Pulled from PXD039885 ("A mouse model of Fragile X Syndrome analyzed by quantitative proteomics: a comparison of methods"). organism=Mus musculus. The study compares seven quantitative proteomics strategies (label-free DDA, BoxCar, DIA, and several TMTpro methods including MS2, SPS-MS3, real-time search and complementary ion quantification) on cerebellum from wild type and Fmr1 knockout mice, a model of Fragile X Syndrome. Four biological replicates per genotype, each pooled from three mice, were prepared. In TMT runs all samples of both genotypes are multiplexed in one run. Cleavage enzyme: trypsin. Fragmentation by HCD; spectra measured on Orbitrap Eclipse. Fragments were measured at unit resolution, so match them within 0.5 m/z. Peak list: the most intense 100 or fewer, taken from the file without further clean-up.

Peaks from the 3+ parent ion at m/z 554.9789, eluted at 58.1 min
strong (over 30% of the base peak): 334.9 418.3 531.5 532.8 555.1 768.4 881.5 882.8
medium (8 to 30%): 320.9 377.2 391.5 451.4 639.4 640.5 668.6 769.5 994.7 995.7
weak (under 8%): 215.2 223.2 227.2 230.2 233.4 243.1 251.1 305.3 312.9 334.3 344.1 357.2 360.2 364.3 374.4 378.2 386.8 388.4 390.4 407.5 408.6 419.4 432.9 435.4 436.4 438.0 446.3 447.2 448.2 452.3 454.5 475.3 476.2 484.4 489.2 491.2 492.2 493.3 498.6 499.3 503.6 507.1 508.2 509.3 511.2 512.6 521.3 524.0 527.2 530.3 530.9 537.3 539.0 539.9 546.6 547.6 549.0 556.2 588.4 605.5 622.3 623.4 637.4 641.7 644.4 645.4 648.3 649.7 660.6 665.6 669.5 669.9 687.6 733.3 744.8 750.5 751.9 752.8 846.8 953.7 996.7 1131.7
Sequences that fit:
1. (+304.21)-LLHILEFDSDR via the M+1 peak (90%)
2. (+304.21)-MMTNLVM(+15.99)AK(+304.21) (5%)
More than one peptide fits the precursor and some of the fragments.
PTMs: a TMTpro tag on the N-terminus | Formula: C69[13C]7H121N17[15N]2O22 | Calculated mass: 1660.9109 Da | Bond coverage: 8 of 10 | Measured neutral mass: 1661.915 Da (M+1 peak)
Annotation, assuming the first:
334.9 b3++
377.2 y3+
378.2 y3+ isotope
390.4 a1+
391.5 b4++
418.3 b1+
419.4 b1+ isotope
492.2 y4+
531.5 b2+
639.4 y5+
668.6 b3+
669.5 b3+ isotope
768.4 y6+
769.5 y6+ isotope
881.5 y7+
994.7 y8+
995.7 y8+ isotope
1131.7 y9+